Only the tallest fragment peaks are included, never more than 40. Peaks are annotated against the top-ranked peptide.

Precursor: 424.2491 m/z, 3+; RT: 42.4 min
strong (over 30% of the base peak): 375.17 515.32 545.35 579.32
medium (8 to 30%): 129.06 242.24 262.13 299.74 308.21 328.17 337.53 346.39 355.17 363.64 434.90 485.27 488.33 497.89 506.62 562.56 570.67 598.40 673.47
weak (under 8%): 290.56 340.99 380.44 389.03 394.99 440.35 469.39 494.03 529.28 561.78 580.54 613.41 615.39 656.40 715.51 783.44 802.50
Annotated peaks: y2+ +DK = 262.13 | y3+ +L = 375.17 | y4+ +L = 488.33 | y5+ +G = 545.35 | y6+ +Q = 673.47 | y6++ = 337.53 | y7+ +E = 802.50 | y9++ +LN = 515.32 | y10++ +K = 579.32 | b2+ +LK = 242.24 | b4+ +LN = 469.39 | b5+ +E = 598.40 | b5++ = 299.74 | b6++ +Q = 363.64 | b7+ +G = 783.44 | y1-H2O+ = 129.06 | y6-NH3+ = 656.40 | y6-H2O++ = 328.17
Candidate peptides: {"LKLNEQGLLDK": "99%"}
Theoretical neutral mass: 1269.7293 Da
Error: -3.0 ppm
Explained intensity: 65%
Bond coverage: 8 of 10
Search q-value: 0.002
Precursor neutral mass: 1269.725 Da
Residues whose order the peaks leave open: L3-N4, D10-K11

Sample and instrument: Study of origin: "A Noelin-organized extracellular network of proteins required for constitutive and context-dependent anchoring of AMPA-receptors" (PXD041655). Organisms in this study: Mus musculus and Rattus norvegicus. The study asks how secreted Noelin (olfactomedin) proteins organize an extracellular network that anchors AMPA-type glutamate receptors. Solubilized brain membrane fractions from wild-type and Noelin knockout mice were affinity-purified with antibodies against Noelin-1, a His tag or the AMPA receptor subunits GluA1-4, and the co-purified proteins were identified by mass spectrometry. The sample: method: Orbitrap Elite, nanoLC-MS/MS, CID top-10, positive; genotype: wild type; treatment: affinity purification with anti-GluA1-4 antibody mix. Peptides were generated by digestion with trypsin. Fragmented using CID. Low-resolution MS/MS; allow 0.5 m/z on fragment masses.